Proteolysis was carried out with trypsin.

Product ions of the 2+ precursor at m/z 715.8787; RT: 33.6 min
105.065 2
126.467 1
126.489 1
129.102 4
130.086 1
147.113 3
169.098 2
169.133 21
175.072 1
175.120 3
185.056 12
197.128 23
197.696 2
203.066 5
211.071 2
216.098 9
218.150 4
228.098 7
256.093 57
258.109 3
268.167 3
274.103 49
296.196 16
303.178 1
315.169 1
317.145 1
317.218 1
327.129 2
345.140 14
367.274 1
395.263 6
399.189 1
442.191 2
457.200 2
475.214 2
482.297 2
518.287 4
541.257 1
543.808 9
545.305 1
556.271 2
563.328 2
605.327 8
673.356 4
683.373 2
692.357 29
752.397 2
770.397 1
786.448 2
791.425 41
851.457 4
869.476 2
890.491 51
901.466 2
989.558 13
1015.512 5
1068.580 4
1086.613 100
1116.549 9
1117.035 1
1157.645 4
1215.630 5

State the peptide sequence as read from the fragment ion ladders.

The precursor's neutral mass is 1429.743 Da, given m/z 715.8787 and charge 2+.

y series, C-terminal residue first, counted from water plus a proton (19.018):
y1 147.113: +128.095 = K
y2 218.150: +71.037 = A
y3 317.218: +99.068 = V
y5 518.287: +201.069 = perhaps N + S (order unknown)
y6 605.327: +87.040 = S
y7 692.357: +87.030 = S
y8 791.425: +99.068 = V
y9 890.491: +99.066 = V
y10 989.558: +99.067 = V
y11 1086.613: +97.055 = P
y12 1157.645: +71.032 = A
MH+ exceeds the last y ion by 273.11, corresponding to perhaps C(+57.02) + L/I, or S + W (order unknown)

Starting from a proton (1.007), the b series reads from the N-terminus:
b2 203.066: +202.059 = perhaps A + M, or D + S (order unknown)
b3 274.103: +71.037 = A
b4 345.140: +71.037 = A
b5 442.191: +97.051 = P
b6 541.257: +99.066 = V

These steps get as far as [gap 202.059]AAPVVVSS[gap 201.069]VAK, leaving the gaps open.

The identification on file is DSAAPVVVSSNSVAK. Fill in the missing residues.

The gap of 202.059 is DS, calculated 202.059.
The gap of 201.069 is NS, calculated 201.075.
The peptide's calculated mass is 1429.741 Da.

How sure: firm
Annotation: {"129.102": "y1-H2O+", "130.086": "y1-NH3+", "147.113": "y1+", "169.098": "AP internal", "169.133": "PV-CO internal", "175.072": "a2+", "185.056": "b2-H2O+", "197.128": "PV internal", "203.066": "b2+", "218.150": "y2+", "256.093": "b3-H2O+", "268.167": "APV internal", "274.103": "b3+", "296.196": "PVV internal", "317.145": "a4+", "317.218": "y3+", "327.129": "b4-H2O+", "345.140": "b4+", "395.263": "PVVV internal", "442.191": "b5+", "482.297": "PVVVS internal", "518.287": "y5+", "541.257": "b6+", "543.808": "y11++", "605.327": "y6+", "692.357": "y7+", "791.425": "y8+", "890.491": "y9+", "989.558": "y10+", "1086.613": "y11+", "1157.645": "y12+"}